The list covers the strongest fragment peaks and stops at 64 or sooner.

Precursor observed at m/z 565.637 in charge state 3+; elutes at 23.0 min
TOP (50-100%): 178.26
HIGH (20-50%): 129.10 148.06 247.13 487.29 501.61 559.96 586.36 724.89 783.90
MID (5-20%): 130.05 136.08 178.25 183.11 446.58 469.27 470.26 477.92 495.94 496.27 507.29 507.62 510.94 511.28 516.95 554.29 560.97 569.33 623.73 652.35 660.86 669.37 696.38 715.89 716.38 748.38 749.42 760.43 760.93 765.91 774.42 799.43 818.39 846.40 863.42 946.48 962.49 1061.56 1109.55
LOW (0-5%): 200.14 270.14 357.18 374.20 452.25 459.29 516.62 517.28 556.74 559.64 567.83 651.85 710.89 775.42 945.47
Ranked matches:
#1 KASSIVYKKEGEQVE (confident)
Modified residues: none; Calculated mass: 1693.8887 Da; From protein: T-cell surface glycoprotein CD4 (CD4, P01730); Location: 206-220; Taxon: Homo sapiens; Order not shown by the fragments: K9-E10, G11-E12
Assigned peaks: 148.06 = y1; 247.13 = y2; 818.39 = y7; 946.48 = y8; 1109.55 = y9; 748.38 = y13++; 783.90 = y14++; 200.14 = b2; 374.20 = b4; 487.29 = b5; 586.36 = b6; 749.42 = b7; 567.83 = b10++; 660.86 = b12++; 724.89 = b13++; 774.42 = b14++; 130.05 = y1-H2O; 183.11 = b2-NH3; 270.14 = b3-NH3; 357.18 = b4-NH3; 469.27 = b5-H2O; 470.26 = b5-NH3; 569.33 = b6-NH3; 651.85 = b12-H2O++; 652.35 = b12-NH3++; 715.89 = b13-H2O++; 716.38 = b13-NH3++; 765.91 = b14-NH3++; 459.29 = a5; 559.64 = precursor-H2O+++; 559.96 = precursor-NH3+++; 136.08 = Y immonium

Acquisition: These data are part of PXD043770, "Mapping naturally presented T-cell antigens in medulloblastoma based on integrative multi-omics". The sample is from Homo sapiens. Sample details: material: brain tumor tissue; clinical group: medulloblastoma; extract: HLA class II immunoprecipitation (Tü39 and L243). No enzymatic digestion preceded the measurement of these peptides. Spectra from Orbitrap Fusion Lumos, fragmentation method HCD.